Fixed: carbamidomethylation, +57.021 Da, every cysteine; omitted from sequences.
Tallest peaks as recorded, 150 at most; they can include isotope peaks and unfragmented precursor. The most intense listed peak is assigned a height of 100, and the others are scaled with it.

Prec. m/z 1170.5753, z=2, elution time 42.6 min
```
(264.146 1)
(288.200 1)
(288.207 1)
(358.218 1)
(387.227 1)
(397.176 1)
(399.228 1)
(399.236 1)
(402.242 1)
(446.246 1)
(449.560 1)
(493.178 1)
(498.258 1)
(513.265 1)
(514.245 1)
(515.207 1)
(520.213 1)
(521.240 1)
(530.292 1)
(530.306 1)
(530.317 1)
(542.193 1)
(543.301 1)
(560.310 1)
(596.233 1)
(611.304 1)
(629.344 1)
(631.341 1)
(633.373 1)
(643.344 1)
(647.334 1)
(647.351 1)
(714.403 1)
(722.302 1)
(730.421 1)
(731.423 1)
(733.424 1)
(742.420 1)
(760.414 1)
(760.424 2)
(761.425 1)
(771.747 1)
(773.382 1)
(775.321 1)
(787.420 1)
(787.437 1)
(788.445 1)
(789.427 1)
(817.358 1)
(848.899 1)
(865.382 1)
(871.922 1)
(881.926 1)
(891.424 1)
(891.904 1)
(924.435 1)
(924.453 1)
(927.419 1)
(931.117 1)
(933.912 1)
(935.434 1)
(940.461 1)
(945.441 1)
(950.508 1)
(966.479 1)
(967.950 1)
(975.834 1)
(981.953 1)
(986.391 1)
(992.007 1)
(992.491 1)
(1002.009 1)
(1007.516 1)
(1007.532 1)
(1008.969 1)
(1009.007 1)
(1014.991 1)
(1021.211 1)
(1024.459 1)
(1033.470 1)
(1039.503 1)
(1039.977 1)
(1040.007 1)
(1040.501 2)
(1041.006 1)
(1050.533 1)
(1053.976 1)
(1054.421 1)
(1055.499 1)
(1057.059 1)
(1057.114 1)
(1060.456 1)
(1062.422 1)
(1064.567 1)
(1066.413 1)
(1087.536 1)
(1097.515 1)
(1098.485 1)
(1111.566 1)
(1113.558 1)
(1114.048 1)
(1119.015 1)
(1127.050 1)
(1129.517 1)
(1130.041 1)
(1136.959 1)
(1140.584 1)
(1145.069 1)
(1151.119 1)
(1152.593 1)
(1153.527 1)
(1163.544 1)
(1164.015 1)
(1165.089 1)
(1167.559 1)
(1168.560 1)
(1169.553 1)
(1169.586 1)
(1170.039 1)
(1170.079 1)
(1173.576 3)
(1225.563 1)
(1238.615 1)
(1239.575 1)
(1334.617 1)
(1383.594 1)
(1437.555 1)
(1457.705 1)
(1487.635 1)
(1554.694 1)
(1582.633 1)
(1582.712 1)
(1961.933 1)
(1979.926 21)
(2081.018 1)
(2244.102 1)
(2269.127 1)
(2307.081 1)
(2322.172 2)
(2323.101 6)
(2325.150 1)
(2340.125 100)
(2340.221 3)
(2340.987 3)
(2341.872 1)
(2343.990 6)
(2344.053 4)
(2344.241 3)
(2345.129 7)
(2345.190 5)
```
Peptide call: VYVPTSLNNNACGYGSIQNIR (60%)
Neutral mass: 2339.136 Da
Explained peaks: 288.200 -> y2 | 402.242 -> y3 | 530.306 -> y4 | 560.310 -> b5 | 647.334 -> b6 | 730.421 -> y6 | 731.423 -> y6 M+1 | 742.420 -> b7-H2O | 760.424 -> b7 | 761.425 -> b7 M+1 | 787.437 -> y7 | 881.926 -> y16-H2O^2+ | 950.508 -> y8 | 1007.532 -> y9 | 1039.503 -> y19^2+ | 1167.559 -> y10 | 1168.560 -> y10 M+1 | 1169.553 -> y10 M+2 | 1173.576 -> b11 | 1238.615 -> y11 | 1334.617 -> y12-H2O | 1961.933 -> y18-NH3

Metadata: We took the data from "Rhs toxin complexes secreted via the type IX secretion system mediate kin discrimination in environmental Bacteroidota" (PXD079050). This one is from Chryseobacterium nematophagum. Experimental condition: material: culture supernatant (secreted proteins); time: overnight culture; extract: TCA precipitation. Protein cleavage by trypsin. What were the spectra measured on? timsTOF HT.